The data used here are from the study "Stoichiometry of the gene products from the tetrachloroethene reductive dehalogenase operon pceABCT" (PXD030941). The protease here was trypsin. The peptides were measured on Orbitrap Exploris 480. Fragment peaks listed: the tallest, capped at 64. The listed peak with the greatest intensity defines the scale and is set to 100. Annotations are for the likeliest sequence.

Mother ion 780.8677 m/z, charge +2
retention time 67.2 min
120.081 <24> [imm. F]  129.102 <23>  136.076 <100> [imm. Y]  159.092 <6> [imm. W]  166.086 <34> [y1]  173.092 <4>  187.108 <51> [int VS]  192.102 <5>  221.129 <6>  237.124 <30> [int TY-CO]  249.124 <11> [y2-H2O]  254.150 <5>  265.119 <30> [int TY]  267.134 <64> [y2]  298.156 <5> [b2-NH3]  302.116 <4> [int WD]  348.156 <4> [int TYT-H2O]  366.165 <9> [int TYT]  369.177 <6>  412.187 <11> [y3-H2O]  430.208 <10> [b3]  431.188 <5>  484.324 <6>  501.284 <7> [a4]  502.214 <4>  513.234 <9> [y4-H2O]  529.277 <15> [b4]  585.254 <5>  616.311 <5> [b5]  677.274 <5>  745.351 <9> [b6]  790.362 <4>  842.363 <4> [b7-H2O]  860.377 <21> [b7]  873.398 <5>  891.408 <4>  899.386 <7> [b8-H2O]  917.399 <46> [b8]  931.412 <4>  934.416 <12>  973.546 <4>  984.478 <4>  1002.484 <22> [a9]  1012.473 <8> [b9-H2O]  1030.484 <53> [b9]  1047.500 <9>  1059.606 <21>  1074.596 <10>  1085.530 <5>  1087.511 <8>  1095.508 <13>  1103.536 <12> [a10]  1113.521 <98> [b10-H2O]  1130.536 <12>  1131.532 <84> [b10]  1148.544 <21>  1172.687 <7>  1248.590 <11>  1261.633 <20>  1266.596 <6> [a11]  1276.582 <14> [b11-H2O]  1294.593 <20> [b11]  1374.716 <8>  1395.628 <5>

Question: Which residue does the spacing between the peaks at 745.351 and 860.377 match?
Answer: The match is aspartate (D): gap 115.026, residue mass 115.027.

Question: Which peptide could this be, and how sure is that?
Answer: KWDVSEDGLTYTF (0.99)

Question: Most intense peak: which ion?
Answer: The peak at m/z 136.076 belongs to imm. Y, i.e. the immonium ion of tyrosine.